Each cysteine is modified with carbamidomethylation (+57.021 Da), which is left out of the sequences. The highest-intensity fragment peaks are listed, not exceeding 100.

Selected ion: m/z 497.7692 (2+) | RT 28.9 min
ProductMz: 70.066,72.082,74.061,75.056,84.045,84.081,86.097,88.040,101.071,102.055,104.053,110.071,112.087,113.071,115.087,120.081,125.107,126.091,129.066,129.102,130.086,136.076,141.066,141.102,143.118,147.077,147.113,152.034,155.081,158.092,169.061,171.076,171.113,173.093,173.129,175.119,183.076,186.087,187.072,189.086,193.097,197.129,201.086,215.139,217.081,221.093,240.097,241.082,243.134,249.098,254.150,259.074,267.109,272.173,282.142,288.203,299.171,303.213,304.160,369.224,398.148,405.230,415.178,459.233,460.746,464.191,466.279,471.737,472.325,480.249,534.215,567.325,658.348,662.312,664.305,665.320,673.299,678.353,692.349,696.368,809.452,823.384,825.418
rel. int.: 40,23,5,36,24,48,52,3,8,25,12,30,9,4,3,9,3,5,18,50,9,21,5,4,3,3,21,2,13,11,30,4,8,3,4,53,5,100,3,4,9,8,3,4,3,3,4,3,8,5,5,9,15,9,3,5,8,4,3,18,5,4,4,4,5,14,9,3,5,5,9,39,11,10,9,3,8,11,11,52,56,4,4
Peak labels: y1 +R at 175.119 | y2 +K at 303.213 | y3 +Y at 466.279 | y4 +T at 567.325 | y5 +E at 696.368 | y6 +L at 809.452 | y6^2+ at 405.230 | b2 +GQ at 186.087 | b3 +L at 299.171 | y5-H2O at 678.353 | y7-NH3^2+ at 460.746 | b2-NH3 at 169.061 | b3-NH3 at 282.142 | a2 at 158.092 | LE-CO internal at 215.139 | LE internal at 243.134 | imm(T) at 74.061 | imm(E-H2O) at 84.045 | imm(K-NH3) at 84.081 | imm(L/I) at 86.097 | imm(Q) at 101.071 | imm(E) at 102.055 | imm(R-NH3) at 112.087 | imm(Y) at 136.076
Proposed peptide: GQLETYKR
Confidence in the match: 0.99
Alternative assignments: nothing close
Formula: C43H71N13O14
Calculated mass: 993.5243 Da
Cleavages seen: 6 of 7
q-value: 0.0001
Protein: Protein Hook homolog 3 (Hook3, Q8BUK6)

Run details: Sample from Mus musculus. Protease for the digest: trypsin. The measurements were made on Q Exactive Plus.